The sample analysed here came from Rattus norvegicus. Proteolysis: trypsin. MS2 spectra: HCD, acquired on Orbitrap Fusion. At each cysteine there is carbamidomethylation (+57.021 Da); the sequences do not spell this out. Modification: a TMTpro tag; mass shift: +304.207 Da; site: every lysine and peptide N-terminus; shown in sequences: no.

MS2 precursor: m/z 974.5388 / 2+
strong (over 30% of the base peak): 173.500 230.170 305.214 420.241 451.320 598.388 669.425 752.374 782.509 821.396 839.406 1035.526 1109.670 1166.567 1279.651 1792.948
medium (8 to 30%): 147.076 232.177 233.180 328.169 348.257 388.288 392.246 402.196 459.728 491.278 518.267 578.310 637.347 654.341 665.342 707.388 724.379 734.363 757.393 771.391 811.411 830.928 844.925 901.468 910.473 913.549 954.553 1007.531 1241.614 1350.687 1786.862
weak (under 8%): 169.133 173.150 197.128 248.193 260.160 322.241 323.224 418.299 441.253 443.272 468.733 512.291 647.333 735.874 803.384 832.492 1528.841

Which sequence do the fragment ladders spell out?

Precursor m/z = 974.5388, charge = 2+, neutral mass = 1947.063 Da.

Beginning at water plus a proton (19.018), read the y ions from the C-terminus:
y1 451.320: +432.302 = K(+304.21)
y2 598.388: +147.068 = F
y3 669.425: +71.037 = A
y4 782.509: +113.084 = L/I
y5 913.549: +131.040 = M
y7 1109.670: +196.121 = a gap, perhaps P + V
y? 1528.841: +419.171 = a gap, not read here
Between the last y ion and the whole peptide (MH+): 419.23 = D with the terminal +304.21

b fragments, read from the N-terminus, starting with one proton (1.007):
b1 420.241: +419.234 = D with the terminal +304.21
b2 491.278: +71.037 = A
b3 578.310: +87.032 = S
b4 665.342: +87.032 = S
b5 752.374: +87.032 = S
b6 839.406: +87.032 = S
b8 1035.526: +196.120 = a gap, perhaps P + V
b9 1166.567: +131.041 = M
b10 1279.651: +113.084 = L/I
b11 1350.687: +71.036 = A
Subtracting water and the last b ion from MH+: 579.37 = a gap, perhaps F + K(+304.21)

Sequence with mass gaps: DASSSS[gap 196.120]MLAFK. L stands for leucine or isoleucine, which have the same mass.

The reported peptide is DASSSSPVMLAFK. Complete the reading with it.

196.120 = PV (calculated 196.121)
The peptide's calculated mass is 1947.063 Da.

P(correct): 0.99
Assignments: 451.32 y1 | 598.39 y2 | 839.41 b6 | 420.24 b1 | 669.43 y3 | 1035.53 b8 | 1166.57 b9 | 305.21 cleaved tag | 821.40 b6-18 | 1109.67 y7 | 752.37 b5 | 1279.65 b10 | 782.51 y4 | 913.55 y5 | 578.31 b3 | 665.34 b4 | 491.28 b2 | 1350.69 b11 | 811.41 a6 | 734.36 b5-18 | 392.25 a1 | 328.17 internal PVM | 1007.53 a8 | 724.38 a5 | 637.35 a4 | 441.25 internal PVML | 512.29 internal PVMLA | 169.13 internal PV-28 | 647.33 b4-18 | 197.13 internal PV | 1528.84 y12